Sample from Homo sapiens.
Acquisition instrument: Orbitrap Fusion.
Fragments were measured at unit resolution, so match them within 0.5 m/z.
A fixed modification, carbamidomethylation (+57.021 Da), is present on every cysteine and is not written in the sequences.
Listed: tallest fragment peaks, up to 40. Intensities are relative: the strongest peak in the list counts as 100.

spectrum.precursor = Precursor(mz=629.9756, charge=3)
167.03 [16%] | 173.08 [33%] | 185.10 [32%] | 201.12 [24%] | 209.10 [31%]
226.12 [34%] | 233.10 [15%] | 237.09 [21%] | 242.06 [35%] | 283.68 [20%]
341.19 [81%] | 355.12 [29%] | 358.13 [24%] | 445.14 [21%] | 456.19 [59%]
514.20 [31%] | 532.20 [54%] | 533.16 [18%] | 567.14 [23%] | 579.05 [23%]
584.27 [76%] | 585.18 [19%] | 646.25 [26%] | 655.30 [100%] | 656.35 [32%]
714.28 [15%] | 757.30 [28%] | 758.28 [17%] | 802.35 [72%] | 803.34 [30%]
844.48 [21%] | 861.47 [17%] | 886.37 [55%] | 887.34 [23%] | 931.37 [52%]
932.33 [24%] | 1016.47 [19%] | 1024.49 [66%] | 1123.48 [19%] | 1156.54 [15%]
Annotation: y1 +R[Label:13C(6)15N(4)] at 185.10; y2 +G at 242.06; y3 +V at 341.19; y4 +D at 456.19; y5 +Q at 584.27; y6 +A at 655.30; y7 +F at 802.35; y8 +E at 931.37; y10 +PQ at 1156.54; y10^2 at 579.05; y15^2 at 844.48; b2 +LS at 201.12; y1-18 at 167.03; b7-18 at 714.28; a2 at 173.08; y5 13C at 585.18; y6 13C at 656.35; y7 13C at 803.34; y8 13C at 932.33
First choice: LSPPYSSPQEFAQDVGR[Label:13C(6)15N(4)] (99%)
Molecular formula: C77[13C]6H124N18[15N]4O28
Monoisotopic mass: 1886.9038 Da
Intensity explained: 56%
Protein: Transcription intermediary factor 1-beta (TRIM28, Q13263)
Protein's organism: Homo sapiens
Measured neutral mass: 1886.905 Da
Stretches of unproven order: L1-S2, P3-S7, P8-Q9